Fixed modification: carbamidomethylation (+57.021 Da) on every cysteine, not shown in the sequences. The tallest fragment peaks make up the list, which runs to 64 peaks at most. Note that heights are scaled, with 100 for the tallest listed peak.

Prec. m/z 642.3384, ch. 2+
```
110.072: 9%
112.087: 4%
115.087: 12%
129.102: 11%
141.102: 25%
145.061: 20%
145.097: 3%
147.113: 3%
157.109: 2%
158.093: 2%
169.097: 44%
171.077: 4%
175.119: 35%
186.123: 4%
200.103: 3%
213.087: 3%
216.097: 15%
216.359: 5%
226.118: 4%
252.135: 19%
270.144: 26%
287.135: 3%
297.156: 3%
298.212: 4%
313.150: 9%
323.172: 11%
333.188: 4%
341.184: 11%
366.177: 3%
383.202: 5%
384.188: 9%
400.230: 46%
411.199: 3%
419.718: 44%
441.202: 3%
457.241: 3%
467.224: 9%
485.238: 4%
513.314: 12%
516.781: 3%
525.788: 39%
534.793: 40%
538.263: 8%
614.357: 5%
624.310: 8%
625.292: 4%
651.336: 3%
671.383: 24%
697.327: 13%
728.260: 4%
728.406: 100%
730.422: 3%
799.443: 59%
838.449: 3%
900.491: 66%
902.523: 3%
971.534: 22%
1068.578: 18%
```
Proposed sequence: SGAPATAGGTLPAGR
ID confidence: high
Chemical formula: C53H90N18O19
Theoretical neutral mass: 1282.6630 Da
Error: -0.6 ppm
Matched intensity: 81%
Protein: Effector-associated domain-containing protein (FRAAL5297, Q0RF21)
Peaks accounted for:
* 112.087 = immonium R-NH3
* 141.102 = int(AP-CO)
* 145.061 = b2
* 157.109 = y1-H2O
* 158.093 = y1-NH3
* 169.097 = int(AP)
* 175.119 = y1
* 216.097 = b3
* 226.118 = int(GAP)
* 252.135 = int(PAT-H2O)
* 270.144 = int(PAT)
* 287.135 = int(TAGG)
* 297.156 = int(GAPA)
* 313.150 = b4
* 341.184 = int(APAT)
* 366.177 = b5-H2O
* 383.202 = y4-NH3
* 384.188 = b5
* 400.230 = y4
* 457.241 = a6
* 467.224 = b6-H2O
* 485.238 = b6
* 513.314 = y5
* 525.788 = y12-H2O++
* 534.793 = y12++
* 538.263 = b7-H2O
* 614.357 = y6
* 671.383 = y7
* 728.406 = y8
* 799.443 = y9
* 900.491 = y10
* 971.534 = y11
* 1068.578 = y12

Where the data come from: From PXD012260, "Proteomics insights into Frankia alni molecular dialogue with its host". Sample from Frankia alni ACN14a. Recorded for this sample: strain: ACN14a. Digestion: trypsin. The instrument was Q Exactive.